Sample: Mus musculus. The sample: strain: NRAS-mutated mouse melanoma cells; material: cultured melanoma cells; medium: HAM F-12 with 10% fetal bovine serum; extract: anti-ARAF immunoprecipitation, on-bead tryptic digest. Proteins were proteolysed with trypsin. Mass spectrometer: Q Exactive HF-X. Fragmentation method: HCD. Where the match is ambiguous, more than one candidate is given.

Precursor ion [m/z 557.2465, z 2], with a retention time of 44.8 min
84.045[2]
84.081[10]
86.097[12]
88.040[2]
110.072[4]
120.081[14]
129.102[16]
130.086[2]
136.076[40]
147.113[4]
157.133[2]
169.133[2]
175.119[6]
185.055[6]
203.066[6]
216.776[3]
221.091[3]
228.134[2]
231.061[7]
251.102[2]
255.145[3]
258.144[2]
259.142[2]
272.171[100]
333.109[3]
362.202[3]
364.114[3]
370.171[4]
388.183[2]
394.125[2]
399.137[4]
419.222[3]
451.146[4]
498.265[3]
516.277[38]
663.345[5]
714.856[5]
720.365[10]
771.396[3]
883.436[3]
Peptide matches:
* DDYGFPGSQK (0.99)
Elemental formula: C49H68N12O18; Monoisotopic mass: 1112.4775 Da; Intensity explained: 53%; Bond coverage: 7 of 9; Taxon: Mus musculus; Observed mass: 1112.478 Da; Order not fixed by the main ion series: S8-Q9
Assigned peaks: 84.045 = immonium Q-NH3, 84.081 = immonium K-NH3, 88.040 = a1, 120.081 = immonium F, 129.102 = y1-H2O, 130.086 = y1-NH3, 136.076 = immonium Y, 147.113 = y1, 203.066 = a2, 221.091 = internal-YG, 231.061 = b2, 258.144 = y2-NH3, 362.202 = y3, 370.171 = internal-PGSQ, 394.125 = b3, 419.222 = y4, 451.146 = b4, 498.265 = y5-H2O, 516.277 = y5, 663.345 = y6, 720.365 = y7, 883.436 = y8